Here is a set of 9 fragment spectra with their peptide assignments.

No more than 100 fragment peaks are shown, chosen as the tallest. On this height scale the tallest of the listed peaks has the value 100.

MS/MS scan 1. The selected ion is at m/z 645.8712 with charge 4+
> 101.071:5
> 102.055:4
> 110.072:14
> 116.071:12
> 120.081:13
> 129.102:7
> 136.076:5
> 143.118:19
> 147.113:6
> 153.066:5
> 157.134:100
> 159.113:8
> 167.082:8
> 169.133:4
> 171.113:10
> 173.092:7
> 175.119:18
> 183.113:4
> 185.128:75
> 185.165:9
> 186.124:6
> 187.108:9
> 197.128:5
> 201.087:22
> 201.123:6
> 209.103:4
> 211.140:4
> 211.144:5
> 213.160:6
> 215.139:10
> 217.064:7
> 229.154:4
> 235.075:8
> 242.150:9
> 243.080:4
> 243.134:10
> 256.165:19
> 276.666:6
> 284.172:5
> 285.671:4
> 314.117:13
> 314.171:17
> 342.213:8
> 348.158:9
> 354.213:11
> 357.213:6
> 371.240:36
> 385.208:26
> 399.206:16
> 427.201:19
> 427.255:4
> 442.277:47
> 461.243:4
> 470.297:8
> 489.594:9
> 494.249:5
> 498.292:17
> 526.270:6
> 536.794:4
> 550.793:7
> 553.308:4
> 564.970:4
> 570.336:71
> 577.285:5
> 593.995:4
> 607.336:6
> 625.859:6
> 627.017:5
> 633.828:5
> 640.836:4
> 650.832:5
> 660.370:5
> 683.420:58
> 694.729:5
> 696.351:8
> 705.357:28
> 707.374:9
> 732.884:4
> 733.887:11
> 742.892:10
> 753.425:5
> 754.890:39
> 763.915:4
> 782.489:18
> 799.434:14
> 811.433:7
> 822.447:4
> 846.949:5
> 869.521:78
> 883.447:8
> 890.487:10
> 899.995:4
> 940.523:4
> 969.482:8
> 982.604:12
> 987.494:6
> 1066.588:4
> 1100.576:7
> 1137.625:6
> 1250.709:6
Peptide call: ALAELPSREGLLSM[Oxidation]LLSVLQAPVR as its M+1 isotope (near certain)
Organism: Bacillus subtilis; Stretches of unproven order: A1-L2, P6-L11, S13-M14, P22-V23
Peak annotations:
175.12 → y1
371.24 → y3
186.12 → y3^2
442.28 → y4
570.34 → y5
285.67 → y5^2
683.42 → y6
342.21 → y6^2
782.49 → y7
869.52 → y8
982.60 → y9
694.73 → y19^3
185.13 → b2
256.17 → b3
385.21 → b4
498.29 → b5
1137.63 → b11
1250.71 → b12
625.86 → b12^2
742.89 → b14^2
799.43 → b15^2
354.21 → y3-NH3
553.31 → y5-NH3
660.37 → b13-H2O^2
733.89 → b14-H2O^2
890.49 → b17-H2O^2
157.13 → a2
357.21 → a4
470.30 → a5
143.12 → int. GL-CO
159.11 → int. SV-CO
169.13 → int. PV-CO
171.11 → int. GL
173.09 → int. AE-CO
183.11 → int. LS-H2O
185.17 → int. VL-CO
187.11 → int. SV
197.13 → int. PV
201.09 → int. AE
201.12 → int. LS
211.14 → int. LP
213.16 → int. VL
215.14 → int. EL-CO
217.06 → int. SM[Oxidation]-H2O
235.08 → int. SM[Oxidation]
242.15 → int. LQ
243.13 → int. EL
314.17 → int. LAE
348.16 → int. LSM[Oxidation]
427.26 → int. LAEL
461.24 → int. LLSM[Oxidation]
101.07 → immonium Q
102.06 → immonium E

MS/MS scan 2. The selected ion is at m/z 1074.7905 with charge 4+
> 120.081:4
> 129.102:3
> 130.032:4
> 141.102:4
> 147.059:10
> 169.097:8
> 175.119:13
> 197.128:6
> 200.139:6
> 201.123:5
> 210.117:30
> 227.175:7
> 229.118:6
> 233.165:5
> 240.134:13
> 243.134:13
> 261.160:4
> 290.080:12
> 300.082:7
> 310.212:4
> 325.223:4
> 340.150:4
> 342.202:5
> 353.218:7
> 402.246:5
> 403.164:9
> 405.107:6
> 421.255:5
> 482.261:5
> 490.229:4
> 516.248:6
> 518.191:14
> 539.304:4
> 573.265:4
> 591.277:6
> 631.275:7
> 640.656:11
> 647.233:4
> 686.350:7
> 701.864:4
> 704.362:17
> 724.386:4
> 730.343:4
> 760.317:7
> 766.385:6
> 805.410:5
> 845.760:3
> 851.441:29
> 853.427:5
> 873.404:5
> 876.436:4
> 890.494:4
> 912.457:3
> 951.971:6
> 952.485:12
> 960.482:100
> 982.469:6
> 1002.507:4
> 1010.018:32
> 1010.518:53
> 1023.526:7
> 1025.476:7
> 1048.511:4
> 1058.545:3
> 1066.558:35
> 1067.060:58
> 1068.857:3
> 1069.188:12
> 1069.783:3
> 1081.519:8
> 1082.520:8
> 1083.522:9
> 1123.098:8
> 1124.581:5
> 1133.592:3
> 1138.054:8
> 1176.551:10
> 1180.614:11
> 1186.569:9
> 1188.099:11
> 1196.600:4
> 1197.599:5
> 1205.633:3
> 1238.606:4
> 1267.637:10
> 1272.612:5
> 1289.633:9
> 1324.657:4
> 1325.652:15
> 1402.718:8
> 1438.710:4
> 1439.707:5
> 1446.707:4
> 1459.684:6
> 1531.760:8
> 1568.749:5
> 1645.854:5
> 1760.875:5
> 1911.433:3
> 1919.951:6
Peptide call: LFNDTITNQELLELDC[+71.0371]DILVPAAIENQITEENAHNIR as its M+3 isotope (very likely)
Organism: Bacillus subtilis
Peak annotations:
175.12 → y1
402.25 → y3
539.30 → y4
724.39 → y6
853.43 → y7
982.47 → y8
1083.52 → y9
1196.60 → y10
1324.66 → y11
1438.71 → y12
876.44 → y15^2
1919.95 → y17
960.48 → y17^2
640.66 → y17^3
1010.02 → y18^2
1066.56 → y19^2
1123.10 → y20^2
1180.61 → y21^2
1267.64 → y22^2
261.16 → b2
490.23 → b4
591.28 → b5
704.36 → b6
805.41 → b7
1176.55 → b10
1289.63 → b11
1402.72 → b12
1531.76 → b13
951.97 → y17-NH3^2
573.27 → b5-H2O
686.35 → b6-H2O
1272.61 → b11-NH3
233.17 → a2
1069.78 → precursor-NH3^4
141.10 → int. PA-CO
169.10 → int. PA
197.13 → int. VP
201.12 → int. LD-CO
227.18 → int. LL
229.12 → int. LD
240.13 → int. PAA
243.13 → int. EL
290.08 → int. DC[+71.0371]
310.21 → int. LVP
342.20 → int. DIL
353.22 → int. PAAI
403.16 → int. LDC[+71.0371]
405.11 → int. DC[+71.0371]D
482.26 → int. PAAIE
516.25 → int. C[+71.0371]DIL
518.19 → int. LDC[+71.0371]D
120.08 → immonium F
1010.52 → y18^2 13C
1067.06 → y19^2 13C
1197.60 → y10 13C
1325.65 → y11 13C
1439.71 → y12 13C

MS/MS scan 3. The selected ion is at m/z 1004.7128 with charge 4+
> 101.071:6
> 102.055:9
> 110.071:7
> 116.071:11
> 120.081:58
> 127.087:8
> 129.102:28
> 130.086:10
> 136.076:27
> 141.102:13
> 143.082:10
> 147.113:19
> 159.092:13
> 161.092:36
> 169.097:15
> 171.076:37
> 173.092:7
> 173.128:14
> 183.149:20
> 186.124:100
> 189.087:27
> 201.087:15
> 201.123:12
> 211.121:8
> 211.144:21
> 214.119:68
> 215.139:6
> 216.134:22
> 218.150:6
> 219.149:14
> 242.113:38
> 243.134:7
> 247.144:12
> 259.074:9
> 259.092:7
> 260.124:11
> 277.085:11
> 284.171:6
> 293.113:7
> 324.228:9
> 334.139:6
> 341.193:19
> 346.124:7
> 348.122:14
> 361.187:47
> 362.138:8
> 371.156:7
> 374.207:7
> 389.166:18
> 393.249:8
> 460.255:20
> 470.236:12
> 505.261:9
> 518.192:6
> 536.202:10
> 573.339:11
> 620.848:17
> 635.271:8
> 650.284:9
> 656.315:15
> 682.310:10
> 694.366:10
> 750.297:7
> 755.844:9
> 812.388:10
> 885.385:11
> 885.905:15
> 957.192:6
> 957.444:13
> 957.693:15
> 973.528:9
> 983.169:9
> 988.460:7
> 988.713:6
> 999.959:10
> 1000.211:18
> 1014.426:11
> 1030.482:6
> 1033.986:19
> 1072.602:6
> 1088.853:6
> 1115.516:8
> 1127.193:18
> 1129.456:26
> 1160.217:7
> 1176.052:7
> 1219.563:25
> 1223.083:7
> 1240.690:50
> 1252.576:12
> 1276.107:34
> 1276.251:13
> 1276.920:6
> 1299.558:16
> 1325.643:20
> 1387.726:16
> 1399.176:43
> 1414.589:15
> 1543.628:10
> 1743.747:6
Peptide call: TSAEM[Oxidation]VDWYEELVSKYPIISIEDGLDENDWEGHK as its M+2 isotope (near certain)
Organism: Bacillus subtilis; Stretches of unproven order: T1-S2, W8-V13, S14-K15, P17-I19, S20-I21, G24-L25, N28-D29
Peak annotations:
147.11 → y1
284.17 → y2
341.19 → y3
470.24 → y4
656.32 → y5
885.39 → y7
1014.43 → y8
1129.46 → y9
1299.56 → y11
650.28 → y11^2
1414.59 → y12
1543.63 → y13
1743.75 → y15
1033.99 → y18^2
1115.52 → y19^2
1223.08 → y21^2
1088.85 → y27^3
1127.19 → y28^3
1160.22 → y29^3
957.19 → y32^4
189.09 → b2
260.12 → b3
389.17 → b4
536.20 → b5
635.27 → b6
750.30 → b7
129.10 → y1-H2O
130.09 → y1-NH3
171.08 → b2-H2O
242.11 → b3-H2O
371.16 → b4-H2O
518.19 → b5-H2O
161.09 → a2
999.96 → precursor-NH3^4
324.23 → int. PII
348.12 → int. AEM[Oxidation]
362.14 → int. M[Oxidation]VD
374.21 → int. YPI
102.06 → immonium E
110.07 → immonium H
136.08 → immonium Y
159.09 → immonium W
957.44 → y32^4 13C
957.69 → y32^4 13C2
1000.21 → precursor-NH3^4 13C

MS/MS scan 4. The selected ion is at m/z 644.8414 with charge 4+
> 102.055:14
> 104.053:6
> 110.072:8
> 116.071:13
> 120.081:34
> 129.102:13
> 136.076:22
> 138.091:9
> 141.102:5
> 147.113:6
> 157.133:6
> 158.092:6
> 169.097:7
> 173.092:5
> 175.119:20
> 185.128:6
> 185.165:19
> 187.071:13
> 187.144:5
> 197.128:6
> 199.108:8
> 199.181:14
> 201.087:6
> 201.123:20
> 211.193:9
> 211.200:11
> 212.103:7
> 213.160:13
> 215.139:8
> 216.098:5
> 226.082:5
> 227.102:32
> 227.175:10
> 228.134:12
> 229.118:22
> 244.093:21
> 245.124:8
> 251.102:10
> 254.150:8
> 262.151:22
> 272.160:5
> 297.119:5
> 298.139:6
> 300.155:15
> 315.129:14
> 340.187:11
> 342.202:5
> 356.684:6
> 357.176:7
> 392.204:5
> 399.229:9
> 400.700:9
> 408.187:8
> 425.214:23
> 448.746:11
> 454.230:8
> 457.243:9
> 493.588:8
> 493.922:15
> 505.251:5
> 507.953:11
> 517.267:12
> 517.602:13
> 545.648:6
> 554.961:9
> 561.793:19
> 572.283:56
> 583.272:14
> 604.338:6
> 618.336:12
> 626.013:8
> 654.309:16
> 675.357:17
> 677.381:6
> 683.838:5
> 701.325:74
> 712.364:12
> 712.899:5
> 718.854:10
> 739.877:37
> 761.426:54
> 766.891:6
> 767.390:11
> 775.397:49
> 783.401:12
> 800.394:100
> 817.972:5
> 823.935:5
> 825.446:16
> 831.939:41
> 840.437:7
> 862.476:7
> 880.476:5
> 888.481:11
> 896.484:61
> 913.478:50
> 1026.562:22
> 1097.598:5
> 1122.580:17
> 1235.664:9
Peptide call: LPERSELAPEINEALIVEFYSR as its M+1 isotope (near certain)
Organism: Bacillus subtilis; Stretches of unproven order: L1-E3, R4-E6, P9-E10
Peak annotations:
175.12 → y1
262.15 → y2
425.21 → y3
572.28 → y4
701.33 → y5
800.39 → y6
400.70 → y6^2
913.48 → y7
457.24 → y7^2
1026.56 → y8
1097.60 → y9
840.44 → y14^2
340.19 → b3
712.36 → b6
356.68 → b6^2
825.45 → b7
896.48 → b8
448.75 → b8^2
1122.58 → b10
561.79 → b10^2
1235.66 → b11
618.34 → b11^2
675.36 → b12^2
739.88 → b13^2
775.40 → b14^2
831.94 → b15^2
888.48 → b16^2
158.09 → y1-NH3
245.12 → y2-NH3
408.19 → y3-NH3
783.40 → y13-NH3^2
141.10 → int. AP-CO
157.13 → int. LA-CO
169.10 → int. AP
173.09 → int. EA-CO
185.13 → int. LA
185.17 → int. IV-CO
199.11 → int. PE-CO
199.18 → int. LI-CO
201.09 → int. EA
201.12 → int. VE-CO
213.16 → int. IV
216.10 → int. NE-CO
226.08 → int. NE-H2O
227.10 → int. PE
227.18 → int. LI
228.13 → int. IN
229.12 → int. VE
244.09 → int. NE
251.10 → int. YS
297.12 → int. NEA-H2O
298.14 → int. APE
315.13 → int. NEA
342.20 → int. IVE
357.18 → int. EIN
454.23 → int. PEIN
583.27 → int. PEINE
654.31 → int. PEINEA
102.06 → immonium E
120.08 → immonium F
136.08 → immonium Y

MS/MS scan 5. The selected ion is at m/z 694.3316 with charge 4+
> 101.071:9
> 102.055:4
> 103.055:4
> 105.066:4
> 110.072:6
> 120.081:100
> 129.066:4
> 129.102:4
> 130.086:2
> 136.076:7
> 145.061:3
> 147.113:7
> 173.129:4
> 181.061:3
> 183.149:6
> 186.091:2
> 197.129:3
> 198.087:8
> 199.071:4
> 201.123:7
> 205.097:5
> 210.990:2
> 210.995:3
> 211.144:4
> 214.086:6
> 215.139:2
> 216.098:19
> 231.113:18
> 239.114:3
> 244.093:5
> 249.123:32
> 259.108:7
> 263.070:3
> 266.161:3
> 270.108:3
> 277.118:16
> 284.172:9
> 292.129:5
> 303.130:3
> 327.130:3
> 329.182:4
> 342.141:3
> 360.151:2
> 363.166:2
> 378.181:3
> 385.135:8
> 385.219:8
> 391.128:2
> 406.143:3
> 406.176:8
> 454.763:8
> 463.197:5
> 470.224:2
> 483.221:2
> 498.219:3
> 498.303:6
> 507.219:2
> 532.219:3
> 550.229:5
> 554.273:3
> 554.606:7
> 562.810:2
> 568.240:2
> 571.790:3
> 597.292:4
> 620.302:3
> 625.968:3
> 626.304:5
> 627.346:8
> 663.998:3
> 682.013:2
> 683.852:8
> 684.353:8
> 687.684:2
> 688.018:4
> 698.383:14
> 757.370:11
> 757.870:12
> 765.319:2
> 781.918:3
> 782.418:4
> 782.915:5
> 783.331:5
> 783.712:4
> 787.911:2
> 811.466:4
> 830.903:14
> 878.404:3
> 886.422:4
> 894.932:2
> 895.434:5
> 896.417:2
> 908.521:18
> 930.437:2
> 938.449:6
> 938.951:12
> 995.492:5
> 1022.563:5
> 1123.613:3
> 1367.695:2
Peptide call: EFFGSSQLSQFM[Oxidation]DQTNPLAELTHK as its M+3 isotope (near certain)
Organism: Bacillus subtilis; Stretches of unproven order: E1-F2, F3-S5, S6-Q7, D13-Q14
Peak annotations:
147.11 → y1
284.17 → y2
385.22 → y3
498.30 → y4
627.35 → y5
698.38 → y6
811.47 → y7
908.52 → y8
454.76 → y8^2
1022.56 → y9
1123.61 → y10
683.85 → y12^2
757.37 → y13^2
830.90 → y14^2
554.27 → y14^3
894.93 → y15^2
938.45 → y16^2
625.97 → y16^3
277.12 → b2
568.24 → b5
783.33 → b7
896.42 → b8
129.10 → y1-H2O
130.09 → y1-NH3
266.16 → y2-H2O
886.42 → y15-NH3^2
259.11 → b2-H2O
406.18 → b3-H2O
463.20 → b4-H2O
550.23 → b5-H2O
765.32 → b7-H2O
878.40 → b8-H2O
102.06 → a1
249.12 → a2
145.06 → int. GS
173.13 → int. LS-CO
183.15 → int. PL-CO
197.13 → int. LT-H2O
198.09 → int. SQ-H2O
201.12 → int. LS
205.10 → int. FG
211.14 → int. PL
215.14 → int. LT
216.10 → int. SQ
239.11 → int. TH
244.09 → int. DQ
263.07 → int. M[Oxidation]D
292.13 → int. FGS
303.13 → int. SSQ
329.18 → int. SQL
360.15 → int. GSSQ
363.17 → int. SQF
391.13 → int. M[Oxidation]DQ
101.07 → immonium Q
110.07 → immonium H
120.08 → immonium F
554.61 → y14^3 13C
626.30 → y16^3 13C
684.35 → y12^2 13C
757.87 → y13^2 13C
895.43 → y15^2 13C
938.95 → y16^2 13C

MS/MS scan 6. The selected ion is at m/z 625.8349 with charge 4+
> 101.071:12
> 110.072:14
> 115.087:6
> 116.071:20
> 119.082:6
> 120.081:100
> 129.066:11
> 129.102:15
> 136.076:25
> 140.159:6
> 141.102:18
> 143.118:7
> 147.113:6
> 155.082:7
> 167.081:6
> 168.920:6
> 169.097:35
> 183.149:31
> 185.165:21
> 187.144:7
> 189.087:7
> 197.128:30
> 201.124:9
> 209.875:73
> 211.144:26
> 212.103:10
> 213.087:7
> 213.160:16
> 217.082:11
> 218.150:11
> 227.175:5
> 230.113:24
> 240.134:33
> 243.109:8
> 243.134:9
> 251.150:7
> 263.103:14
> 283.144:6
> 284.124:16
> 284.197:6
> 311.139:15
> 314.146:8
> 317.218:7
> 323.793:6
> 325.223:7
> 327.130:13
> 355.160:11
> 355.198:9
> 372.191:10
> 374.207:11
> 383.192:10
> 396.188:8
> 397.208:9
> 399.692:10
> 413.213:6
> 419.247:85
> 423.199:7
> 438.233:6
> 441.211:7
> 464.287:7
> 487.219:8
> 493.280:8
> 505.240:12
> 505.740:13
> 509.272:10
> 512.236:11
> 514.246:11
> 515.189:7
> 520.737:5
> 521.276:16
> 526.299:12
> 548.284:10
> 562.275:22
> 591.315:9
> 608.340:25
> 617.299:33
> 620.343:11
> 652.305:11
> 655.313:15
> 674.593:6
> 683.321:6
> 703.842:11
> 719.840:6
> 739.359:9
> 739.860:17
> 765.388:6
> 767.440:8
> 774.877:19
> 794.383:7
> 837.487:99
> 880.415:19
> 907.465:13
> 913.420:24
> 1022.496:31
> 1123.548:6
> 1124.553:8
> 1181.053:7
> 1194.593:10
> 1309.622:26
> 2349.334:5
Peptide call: IVWHFDDPLADPAAIPLYFVAK as its M+2 isotope (near certain)
Organism: Bacillus subtilis; Stretches of unproven order: I1-V2, W3-D7, P16-Y18
Peak annotations:
147.11 → y1
218.15 → y2
317.22 → y3
464.29 → y4
837.49 → y7
419.25 → y7^2
213.16 → b2
913.42 → b7
505.74 → b8^2
1123.55 → b9
1194.59 → b10
1309.62 → b11
655.31 → b11^2
703.84 → b12^2
739.36 → b13^2
774.88 → b14^2
129.10 → y1-H2O
201.12 → y2-NH3
185.17 → a2
240.13 → int. PAA
284.12 → int. ADP
355.16 → int. ADPA
374.21 → int. PLY
397.21 → int. DPLA
515.19 → int. HFDD
521.28 → int. PLYF
620.34 → int. PLYFV
110.07 → immonium H
120.08 → immonium F
136.08 → immonium Y
739.86 → b13^2 13C
1124.55 → b9 13C

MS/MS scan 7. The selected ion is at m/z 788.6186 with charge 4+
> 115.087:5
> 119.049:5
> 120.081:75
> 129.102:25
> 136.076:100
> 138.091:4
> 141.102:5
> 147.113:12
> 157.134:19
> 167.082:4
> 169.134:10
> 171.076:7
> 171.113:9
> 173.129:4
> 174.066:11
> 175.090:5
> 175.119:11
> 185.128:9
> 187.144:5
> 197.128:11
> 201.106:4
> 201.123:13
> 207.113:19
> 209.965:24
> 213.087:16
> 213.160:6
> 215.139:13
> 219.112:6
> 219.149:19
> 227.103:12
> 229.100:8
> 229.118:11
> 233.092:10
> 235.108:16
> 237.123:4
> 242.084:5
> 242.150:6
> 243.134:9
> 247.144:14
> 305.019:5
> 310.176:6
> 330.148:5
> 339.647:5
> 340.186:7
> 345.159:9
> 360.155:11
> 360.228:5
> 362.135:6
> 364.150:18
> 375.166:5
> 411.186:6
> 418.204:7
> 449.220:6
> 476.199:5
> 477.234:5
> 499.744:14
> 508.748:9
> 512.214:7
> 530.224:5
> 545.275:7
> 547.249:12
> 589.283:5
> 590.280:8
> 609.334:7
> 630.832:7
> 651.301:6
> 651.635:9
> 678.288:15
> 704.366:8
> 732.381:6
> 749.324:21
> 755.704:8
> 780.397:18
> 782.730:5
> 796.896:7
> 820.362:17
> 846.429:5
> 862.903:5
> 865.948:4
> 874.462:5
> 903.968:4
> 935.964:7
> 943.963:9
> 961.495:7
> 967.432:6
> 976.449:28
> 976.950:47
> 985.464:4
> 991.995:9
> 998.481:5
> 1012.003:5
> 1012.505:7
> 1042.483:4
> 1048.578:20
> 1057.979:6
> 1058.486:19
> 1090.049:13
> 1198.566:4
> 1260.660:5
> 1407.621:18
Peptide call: IGC[+71.0371]MIAATTTYPMTSKPEDVFAAMENER as its M+3 isotope (very likely)
Organism: Bacillus subtilis
Peak annotations:
175.12 → y1
418.20 → y3
547.25 → y4
678.29 → y5
339.65 → y5^2
749.32 → y6
375.17 → y6^2
820.36 → y7
967.43 → y8
1407.62 → y12
976.45 → y17^2
651.30 → y17^3
1057.98 → y18^2
171.11 → b2
345.16 → b3
476.20 → b4
589.28 → b5
530.22 → y4-NH3
862.90 → b16-NH3^2
330.15 → int. PMT
545.28 → int. PMTSK
120.08 → immonium F
136.08 → immonium Y
651.64 → y17^3 13C
976.95 → y17^2 13C
1058.49 → y18^2 13C

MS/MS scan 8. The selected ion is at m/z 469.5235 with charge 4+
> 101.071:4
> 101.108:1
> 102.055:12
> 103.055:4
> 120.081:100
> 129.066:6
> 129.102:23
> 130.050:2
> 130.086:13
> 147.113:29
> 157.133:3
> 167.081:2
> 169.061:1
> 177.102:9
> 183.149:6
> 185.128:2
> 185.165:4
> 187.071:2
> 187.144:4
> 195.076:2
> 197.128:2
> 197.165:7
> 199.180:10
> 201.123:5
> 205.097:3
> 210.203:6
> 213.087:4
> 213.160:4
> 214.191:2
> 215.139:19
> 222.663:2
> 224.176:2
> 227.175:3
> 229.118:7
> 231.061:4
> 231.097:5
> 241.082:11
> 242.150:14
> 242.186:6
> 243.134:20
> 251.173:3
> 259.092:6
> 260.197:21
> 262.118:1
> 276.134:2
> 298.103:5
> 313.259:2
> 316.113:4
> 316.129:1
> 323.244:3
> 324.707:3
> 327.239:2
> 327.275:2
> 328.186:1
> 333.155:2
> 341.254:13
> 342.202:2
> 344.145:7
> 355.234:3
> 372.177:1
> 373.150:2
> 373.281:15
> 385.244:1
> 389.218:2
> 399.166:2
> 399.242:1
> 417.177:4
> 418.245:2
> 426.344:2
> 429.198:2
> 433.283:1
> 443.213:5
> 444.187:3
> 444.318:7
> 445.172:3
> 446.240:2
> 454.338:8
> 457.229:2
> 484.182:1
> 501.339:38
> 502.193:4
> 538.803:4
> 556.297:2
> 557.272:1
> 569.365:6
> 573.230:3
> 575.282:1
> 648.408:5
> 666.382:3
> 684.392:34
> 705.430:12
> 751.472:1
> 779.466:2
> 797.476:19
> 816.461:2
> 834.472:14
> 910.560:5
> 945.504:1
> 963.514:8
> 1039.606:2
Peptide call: KIVLDDLIEEGFGALIK as its M+2 isotope (near certain)
Organism: Bacillus subtilis; Stretches of unproven order: K1-I2
Peak annotations:
147.11 → y1
260.20 → y2
373.28 → y3
187.14 → y3^2
444.32 → y4
222.66 → y4^2
501.34 → y5
251.17 → y5^2
648.41 → y6
324.71 → y6^2
705.43 → y7
834.47 → y8
963.51 → y9
538.80 → y10^2
242.19 → b2
341.25 → b3
454.34 → b4
569.37 → b5
684.39 → b6
797.48 → b7
399.24 → b7^2
910.56 → b8
1039.61 → b9
129.10 → y1-H2O
130.09 → y1-NH3
945.50 → y9-H2O
224.18 → b2-H2O
323.24 → b3-H2O
666.38 → b6-H2O
779.47 → b7-H2O
101.11 → a1
214.19 → a2
313.26 → a3
426.34 → a4
101.07 → int. GA-CO
129.07 → int. GA
157.13 → int. AL-CO
169.06 → int. EG-H2O
177.10 → int. GF-CO
185.13 → int. AL
185.17 → int. IV-CO
187.07 → int. EG
199.18 → int. LI-CO
201.12 → int. LD-CO
205.10 → int. GF
213.16 → int. IV
215.14 → int. IE-CO
227.18 → int. LI
229.12 → int. LD
231.06 → int. DD
231.10 → int. EE-CO
241.08 → int. EE-H2O
242.15 → int. GAL
243.13 → int. IE
259.09 → int. EE
262.12 → int. GFG
276.13 → int. FGA
298.10 → int. EEG-H2O
316.11 → int. EEG
328.19 → int. VLD
333.16 → int. GFGA
342.20 → int. DLI
344.15 → int. LDD
355.23 → int. GALI
372.18 → int. IEE
389.22 → int. FGAL
429.20 → int. IEEG
443.21 → int. VLDD
457.23 → int. LDDL
102.06 → immonium E
120.08 → immonium F

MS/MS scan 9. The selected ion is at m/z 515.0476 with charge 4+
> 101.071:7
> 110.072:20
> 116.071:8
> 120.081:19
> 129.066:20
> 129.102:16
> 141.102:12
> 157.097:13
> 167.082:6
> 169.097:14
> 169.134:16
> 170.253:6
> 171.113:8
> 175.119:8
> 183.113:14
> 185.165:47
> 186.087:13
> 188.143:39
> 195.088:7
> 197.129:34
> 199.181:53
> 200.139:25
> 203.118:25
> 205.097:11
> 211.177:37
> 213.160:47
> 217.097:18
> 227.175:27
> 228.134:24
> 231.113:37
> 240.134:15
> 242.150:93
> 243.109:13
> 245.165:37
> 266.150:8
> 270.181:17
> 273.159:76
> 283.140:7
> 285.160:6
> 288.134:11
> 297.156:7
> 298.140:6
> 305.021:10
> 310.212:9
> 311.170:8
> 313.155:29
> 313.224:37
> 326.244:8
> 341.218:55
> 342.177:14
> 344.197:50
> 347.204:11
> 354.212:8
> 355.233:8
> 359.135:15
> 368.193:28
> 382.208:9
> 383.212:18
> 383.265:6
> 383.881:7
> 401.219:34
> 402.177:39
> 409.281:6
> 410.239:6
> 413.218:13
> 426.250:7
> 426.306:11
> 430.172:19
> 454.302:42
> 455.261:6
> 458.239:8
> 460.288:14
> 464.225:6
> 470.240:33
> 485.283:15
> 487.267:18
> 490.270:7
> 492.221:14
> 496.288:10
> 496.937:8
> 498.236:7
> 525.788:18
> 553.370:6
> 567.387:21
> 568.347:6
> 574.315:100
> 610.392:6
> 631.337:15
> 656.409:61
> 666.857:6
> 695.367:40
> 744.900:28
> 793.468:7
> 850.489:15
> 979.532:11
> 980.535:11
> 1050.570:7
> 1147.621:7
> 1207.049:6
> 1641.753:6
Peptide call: AGLVIIVGANPAEGHPVLATR as its M+2 isotope (near certain)
Organism: Bacillus subtilis; Stretches of unproven order: A1-G2, P16-V17, A19-T20
Peak annotations:
175.12 → y1
347.20 → y3
460.29 → y4
656.41 → y6
793.47 → y7
850.49 → y8
979.53 → y9
490.27 → y9^2
1050.57 → y10
525.79 → y10^2
1147.62 → y11
574.32 → y11^2
383.21 → y11^3
631.34 → y12^2
666.86 → y13^2
695.37 → y14^2
744.90 → y15^2
496.94 → y15^3
129.07 → b2
242.15 → b3
341.22 → b4
454.30 → b5
567.39 → b6
101.07 → a2
313.22 → a4
426.31 → a5
228.13 → int. VGA
243.11 → int. GAN
270.18 → int. GLV
283.14 → int. ANP
298.14 → int. PAE
310.21 → int. PVL
326.24 → int. LVI
342.18 → int. VGAN
383.27 → int. GLVI
492.22 → int. PAEGH
110.07 → immonium H
980.54 → y9 13C

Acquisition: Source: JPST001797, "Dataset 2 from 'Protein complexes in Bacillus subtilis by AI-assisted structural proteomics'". The biological material was derived from Bacillus subtilis subsp. subtilis str. 168. Whole-cell crosslinking mass spectrometry maps protein-protein interactions in Bacillus subtilis. Cells were crosslinked in suspension with the cleavable crosslinker DSSO, lysed, and this dataset covers the cell debris (insoluble) proteome, digested, enriched and fractionated by strong cation exchange and peptide size exclusion chromatography. Interactions were used to validate AlphaFold-Multimer structural models. Protease used: trypsin. Instrument for these spectra: Q Exactive HF.